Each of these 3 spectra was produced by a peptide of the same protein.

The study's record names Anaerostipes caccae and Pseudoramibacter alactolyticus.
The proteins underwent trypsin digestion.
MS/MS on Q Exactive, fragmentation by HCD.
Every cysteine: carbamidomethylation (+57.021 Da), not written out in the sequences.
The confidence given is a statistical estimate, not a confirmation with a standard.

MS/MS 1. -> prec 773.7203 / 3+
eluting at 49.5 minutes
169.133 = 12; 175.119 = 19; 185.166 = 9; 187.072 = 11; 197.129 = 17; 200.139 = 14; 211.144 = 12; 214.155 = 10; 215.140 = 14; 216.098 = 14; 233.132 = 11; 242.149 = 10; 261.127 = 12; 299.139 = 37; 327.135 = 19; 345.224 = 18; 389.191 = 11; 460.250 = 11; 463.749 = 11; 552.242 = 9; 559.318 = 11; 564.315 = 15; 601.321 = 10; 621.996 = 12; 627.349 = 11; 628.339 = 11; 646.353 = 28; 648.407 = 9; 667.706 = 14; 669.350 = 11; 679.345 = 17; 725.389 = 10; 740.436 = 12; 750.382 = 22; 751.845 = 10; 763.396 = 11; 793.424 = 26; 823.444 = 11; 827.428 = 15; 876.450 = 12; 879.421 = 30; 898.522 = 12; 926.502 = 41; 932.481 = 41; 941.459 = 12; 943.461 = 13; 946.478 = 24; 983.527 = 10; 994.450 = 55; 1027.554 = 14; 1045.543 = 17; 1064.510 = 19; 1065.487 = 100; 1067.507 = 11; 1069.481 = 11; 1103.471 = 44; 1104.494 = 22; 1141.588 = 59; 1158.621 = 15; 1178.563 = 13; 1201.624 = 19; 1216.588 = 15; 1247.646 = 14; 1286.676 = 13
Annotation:
1065.487	y9
1141.588	b10
994.450	y8
926.502	b8
879.421	y7
750.382	y6
175.119	y1
1064.510	b19-NH3²⁺
679.345	y5
564.315	y4
1027.554	b9
1178.563	y10
740.436	b6
627.349	b5
463.749	b8²⁺
185.166	a2
ID: VIREELGETNIADEADEFLR
Certainty: near certain
Lower-ranked matches: none in contention

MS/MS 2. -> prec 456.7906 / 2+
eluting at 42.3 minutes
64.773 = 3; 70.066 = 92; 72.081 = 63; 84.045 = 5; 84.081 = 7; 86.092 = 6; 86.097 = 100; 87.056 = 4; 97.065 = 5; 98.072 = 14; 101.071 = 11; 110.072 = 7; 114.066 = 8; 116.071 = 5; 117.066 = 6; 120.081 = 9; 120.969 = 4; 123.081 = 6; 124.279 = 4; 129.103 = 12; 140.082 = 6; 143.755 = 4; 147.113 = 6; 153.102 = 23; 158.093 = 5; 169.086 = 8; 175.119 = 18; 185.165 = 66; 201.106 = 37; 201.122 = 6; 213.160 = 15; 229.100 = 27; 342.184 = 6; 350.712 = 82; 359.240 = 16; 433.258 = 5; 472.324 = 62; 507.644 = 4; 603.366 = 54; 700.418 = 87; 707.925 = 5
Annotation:
86.097	immonium L/I
70.066	immonium P
700.418	y6
350.712	y6²⁺
185.165	a2
72.081	immonium V
472.324	y4
603.366	y5
201.106	internal PM-CO
229.100	internal PM
175.119	y1
359.240	y3
213.160	b2
342.184	internal LPM
158.093	y1-NH3
ID: VLPMLALR
Certainty: near certain
Lower-ranked matches: none in contention

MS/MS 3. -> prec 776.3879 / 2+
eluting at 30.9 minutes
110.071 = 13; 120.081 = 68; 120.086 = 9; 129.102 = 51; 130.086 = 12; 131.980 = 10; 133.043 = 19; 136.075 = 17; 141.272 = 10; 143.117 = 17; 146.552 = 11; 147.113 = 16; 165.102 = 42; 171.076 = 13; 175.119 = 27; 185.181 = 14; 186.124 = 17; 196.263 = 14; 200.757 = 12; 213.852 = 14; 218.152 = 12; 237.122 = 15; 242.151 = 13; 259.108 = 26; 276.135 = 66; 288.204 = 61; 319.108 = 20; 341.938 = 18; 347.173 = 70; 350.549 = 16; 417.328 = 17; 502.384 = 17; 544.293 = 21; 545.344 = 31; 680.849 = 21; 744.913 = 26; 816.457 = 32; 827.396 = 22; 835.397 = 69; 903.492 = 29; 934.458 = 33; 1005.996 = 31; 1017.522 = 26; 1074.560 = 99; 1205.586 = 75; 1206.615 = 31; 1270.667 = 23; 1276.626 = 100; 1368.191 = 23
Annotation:
1276.626	y13
1074.560	y11
1205.586	y12
347.173	b3
120.081	immonium F
276.135	b2
288.204	y2
816.457	y8
545.344	y5
903.492	y9
175.119	y1
1017.522	y10
259.108	b2-NH3
ID: FQAMGNSAAESAVLR
Certainty: near certain
Lower-ranked matches: none in contention

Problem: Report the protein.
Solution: Lon protease (lon, B0MBM0, Anaerostipes caccae).

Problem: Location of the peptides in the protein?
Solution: VLPMLALR (4-11), VIREELGETNIADEADEFLR (232-251), FQAMGNSAAESAVLR (273-287).

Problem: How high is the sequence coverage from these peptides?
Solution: Residues covered: 43; residues in the protein: 768; coverage: 6%.